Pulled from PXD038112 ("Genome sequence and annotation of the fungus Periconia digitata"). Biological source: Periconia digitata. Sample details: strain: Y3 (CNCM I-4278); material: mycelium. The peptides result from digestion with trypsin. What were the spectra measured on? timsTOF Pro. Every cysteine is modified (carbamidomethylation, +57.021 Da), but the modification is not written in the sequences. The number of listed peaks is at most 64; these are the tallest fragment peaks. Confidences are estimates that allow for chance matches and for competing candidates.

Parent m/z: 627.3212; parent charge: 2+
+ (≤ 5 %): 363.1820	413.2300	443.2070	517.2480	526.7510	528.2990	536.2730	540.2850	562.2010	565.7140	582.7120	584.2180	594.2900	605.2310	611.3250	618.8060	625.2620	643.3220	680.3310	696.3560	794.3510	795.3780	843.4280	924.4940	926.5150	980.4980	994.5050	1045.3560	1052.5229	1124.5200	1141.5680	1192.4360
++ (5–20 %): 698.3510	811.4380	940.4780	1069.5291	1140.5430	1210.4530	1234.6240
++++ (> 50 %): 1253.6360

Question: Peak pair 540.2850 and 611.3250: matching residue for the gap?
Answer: Peak-to-peak difference 71.0400; matches alanine (A), residue mass 71.0371.

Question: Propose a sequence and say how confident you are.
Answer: {"LAEELSAQHQK": "99%"}

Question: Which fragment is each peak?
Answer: 443.2070 b4 | 526.7510 y9-NH3 2+ | 540.2850 y4 | 594.2900 y5-NH3 | 611.3250 y5 | 618.8060 parent-NH3 2+ | 643.3220 b6 | 680.3310 y6-H2O | 696.3560 b7-H2O | 698.3510 y6 | 811.4380 y7 | 940.4780 y8 | 1069.5291 y9 | 1140.5430 y10 | 1253.6360 parent

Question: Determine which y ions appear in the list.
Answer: y4, y5, y6, y7, y8, y9 and y10.

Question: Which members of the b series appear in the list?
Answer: b4 and b6.

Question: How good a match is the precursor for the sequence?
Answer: The computed m/z is 627.3279; the error is therefore -10.6 ppm.